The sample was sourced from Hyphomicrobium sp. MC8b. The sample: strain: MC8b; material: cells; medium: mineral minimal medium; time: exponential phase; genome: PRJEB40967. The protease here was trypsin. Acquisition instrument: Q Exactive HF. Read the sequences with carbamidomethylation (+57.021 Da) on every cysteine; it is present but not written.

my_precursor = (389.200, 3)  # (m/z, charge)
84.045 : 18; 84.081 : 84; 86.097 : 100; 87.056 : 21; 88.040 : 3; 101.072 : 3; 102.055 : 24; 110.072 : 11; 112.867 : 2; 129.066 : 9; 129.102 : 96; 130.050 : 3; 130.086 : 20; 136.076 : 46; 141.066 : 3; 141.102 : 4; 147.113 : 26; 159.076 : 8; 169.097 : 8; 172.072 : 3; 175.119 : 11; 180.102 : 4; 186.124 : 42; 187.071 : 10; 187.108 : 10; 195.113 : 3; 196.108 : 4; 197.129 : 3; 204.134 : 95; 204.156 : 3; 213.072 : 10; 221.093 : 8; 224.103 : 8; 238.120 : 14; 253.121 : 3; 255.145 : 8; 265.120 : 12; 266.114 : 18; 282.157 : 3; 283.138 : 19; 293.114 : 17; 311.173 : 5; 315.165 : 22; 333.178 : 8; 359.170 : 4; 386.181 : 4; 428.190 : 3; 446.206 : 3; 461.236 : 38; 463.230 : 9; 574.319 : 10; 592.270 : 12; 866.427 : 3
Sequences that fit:
* NGKYELAGEGK (prob. 0.99)
Molecular formula: C50H80N14O18; Theoretical neutral mass: 1164.5775 Da; Intensity explained: 84%; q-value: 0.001
Peak identities: {"y1": 147.11, "y2": 204.13, "y3": 333.18, "y5": 461.24, "y6": 574.32, "y8": 866.43, "b2": 172.07, "b4": 463.23, "b5": 592.27, "y1-H2O": 129.10, "y1-NH3": 130.09, "y2-H2O": 186.12, "y2-NH3": 187.11, "y3-H2O": 315.17, "b3-H2O": 282.16, "b3-NH3": 283.14, "b4-NH3": 446.21, "a1": 87.06, "internal AG-CO": 101.07, "internal AG": 129.07, "internal GE-CO": 159.08, "internal GE": 187.07, "internal YE-CO": 265.12, "internal YE": 293.11, "Imm-E-H2O": 84.05, "Imm-K-NH3": 84.08, "Imm-L/I": 86.10, "Imm-E": 102.06, "Imm-Y": 136.08}